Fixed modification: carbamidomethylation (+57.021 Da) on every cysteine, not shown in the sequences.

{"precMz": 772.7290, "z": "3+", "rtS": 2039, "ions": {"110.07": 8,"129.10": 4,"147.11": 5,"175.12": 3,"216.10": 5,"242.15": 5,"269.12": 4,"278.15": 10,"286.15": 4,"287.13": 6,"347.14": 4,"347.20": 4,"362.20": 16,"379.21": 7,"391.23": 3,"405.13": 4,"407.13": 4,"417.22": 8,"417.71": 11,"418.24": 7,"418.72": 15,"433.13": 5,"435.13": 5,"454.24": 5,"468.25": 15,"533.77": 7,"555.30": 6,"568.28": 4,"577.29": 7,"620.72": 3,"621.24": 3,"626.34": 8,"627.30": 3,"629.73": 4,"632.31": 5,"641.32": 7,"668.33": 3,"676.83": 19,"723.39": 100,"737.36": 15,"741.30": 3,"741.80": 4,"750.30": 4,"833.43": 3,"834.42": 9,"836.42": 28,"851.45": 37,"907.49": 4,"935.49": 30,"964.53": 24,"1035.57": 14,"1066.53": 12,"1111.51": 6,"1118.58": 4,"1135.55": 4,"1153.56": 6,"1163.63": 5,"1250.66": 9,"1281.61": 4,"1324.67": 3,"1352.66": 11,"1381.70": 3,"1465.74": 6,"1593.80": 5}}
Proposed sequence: ERPAPGEVVMSQAIQPAHATAR, 0.95
PTMs: none; Share of listed intensity explained: 86%; Protein's organism: Homo sapiens; Residues the ladder does not order: E1-R2, P3-A4, P5-E7, T20-A21
Fragment ions: 175.12 (y1+); 347.20 (y3+); 418.24 (y4+); 555.30 (y5+); 278.15 (y5++); 626.34 (y6+); 723.39 (y7+); 362.20 (y7++); 851.45 (y8+); 964.53 (y9+); 1035.57 (y10+); 1163.63 (y11+); 1250.66 (y12+); 1381.70 (y13+); 286.15 (b2+); 454.24 (b4+); 737.36 (b7+); 836.42 (b8+); 418.72 (b8++); 935.49 (b9+); 468.25 (b9++); 1066.53 (b10+); 533.77 (b10++); 1153.56 (b11+); 577.29 (b11++); 641.32 (b12++); 1352.66 (b13+); 676.83 (b13++); 1465.74 (b14+); 1593.80 (b15+); 833.43 (y8-H2O+); 834.42 (y8-NH3+); 417.22 (y8-H2O++); 417.71 (y8-NH3++); 269.12 (b2-NH3+); 1135.55 (b11-H2O+); 568.28 (b11-H2O++); 632.31 (b12-H2O++); 907.49 (a9+); 216.10 (int. SQ); 242.15 (int. IQ); 287.13 (int. SQA); 347.14 (int. MSQ); 110.07 (immonium H)

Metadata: Source organism: Homo sapiens. Protein digestion was performed with trypsin. The data were collected using HCD fragmentation.